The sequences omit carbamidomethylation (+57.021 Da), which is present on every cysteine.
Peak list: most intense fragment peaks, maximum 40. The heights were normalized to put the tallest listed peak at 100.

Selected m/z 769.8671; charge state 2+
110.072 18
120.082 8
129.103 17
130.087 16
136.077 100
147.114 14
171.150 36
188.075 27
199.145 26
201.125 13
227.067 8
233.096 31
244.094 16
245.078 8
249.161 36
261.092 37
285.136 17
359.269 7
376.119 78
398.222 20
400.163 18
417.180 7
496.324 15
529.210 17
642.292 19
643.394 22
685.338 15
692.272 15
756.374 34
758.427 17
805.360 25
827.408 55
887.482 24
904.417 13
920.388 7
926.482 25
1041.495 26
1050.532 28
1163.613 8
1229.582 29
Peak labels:
mz,ion
147.114,y1 +K
359.269,y3 +IV
496.324,y4 +H
643.394,y5 +F
758.427,y6 +D
1050.532,y8 +YE
1163.613,y9 +L
261.092,b2 +ME
376.119,b3 +D
129.103,y1-H2O
130.087,y1-NH3
233.096,a2
227.067,internal-ED-H2O
245.078,internal-ED
285.136,internal-FH
398.222,internal-FHI
400.163,internal-DFH
529.210,internal-EDFH
110.072,H immonium
120.082,F immonium
136.077,Y immonium
ID: MEDLYEDFHIVK, 0.99
Calculated monoisotopic mass: 1537.7123 Da | Precursor mass error: +4.8 ppm | Share of listed intensity explained: 53% | Source protein: ATPase GET3 (GET3, O43681) | Location: 306-317 | Species: Homo sapiens | Measured neutral mass: 1537.720 Da | Order not shown by the fragments: M1-E2, Y5-E6, I10-V11

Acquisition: Organism of origin: Homo sapiens. Fragmentation method: HCD.